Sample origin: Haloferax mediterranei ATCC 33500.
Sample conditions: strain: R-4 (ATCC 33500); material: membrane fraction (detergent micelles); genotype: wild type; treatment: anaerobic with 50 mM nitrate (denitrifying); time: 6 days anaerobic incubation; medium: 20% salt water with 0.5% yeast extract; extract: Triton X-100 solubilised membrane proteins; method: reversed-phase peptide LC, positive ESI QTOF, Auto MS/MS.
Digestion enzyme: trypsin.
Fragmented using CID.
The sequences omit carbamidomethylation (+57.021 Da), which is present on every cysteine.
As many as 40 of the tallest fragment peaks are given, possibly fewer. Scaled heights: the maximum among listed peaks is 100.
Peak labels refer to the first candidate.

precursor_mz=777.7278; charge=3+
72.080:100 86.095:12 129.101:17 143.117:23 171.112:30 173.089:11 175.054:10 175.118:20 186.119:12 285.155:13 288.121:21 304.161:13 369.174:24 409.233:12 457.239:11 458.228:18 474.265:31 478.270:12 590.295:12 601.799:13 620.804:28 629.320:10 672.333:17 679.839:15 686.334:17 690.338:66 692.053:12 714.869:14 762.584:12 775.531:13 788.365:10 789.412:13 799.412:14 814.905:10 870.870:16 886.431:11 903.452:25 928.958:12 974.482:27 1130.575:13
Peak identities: y(1) 175.118, y(2) 304.161, y(4) 474.265, y(6) 690.338, y(7) 789.412, y(8) 903.452, y(9) 974.482, y(11) 1130.575, b(2) 171.112, b(5) 458.228, b(7) 686.334, b(8) 799.412, y(4)-NH3 457.239, y(6)-H2O 672.333, y(8)-NH3 886.431, y(16)-NH3++ 814.905, y(18)-NH3++ 928.958, b(4)-H2O 369.174, a(2) 143.117, int VAN 285.155, V immonium 72.080, L/I immonium 86.095
Peptide call: AVSEAIDIATETGVANVTDAVER
Assignment confidence: 0.99
Mods: none
Chemical formula: C97H163N27O39
Calculated mass: 2330.1601 Da
Precursor error: +0.6 ppm
Intensity explained: 68%
Bond coverage: 12 of 22
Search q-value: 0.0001
Species: Haloferax mediterranei
Precursor neutral mass: 2330.162 Da
Order not fixed by the main ion series: A1-V2, S3-A5, I6-D7, A9-T12, G13-V14, T18-D19, A20-V21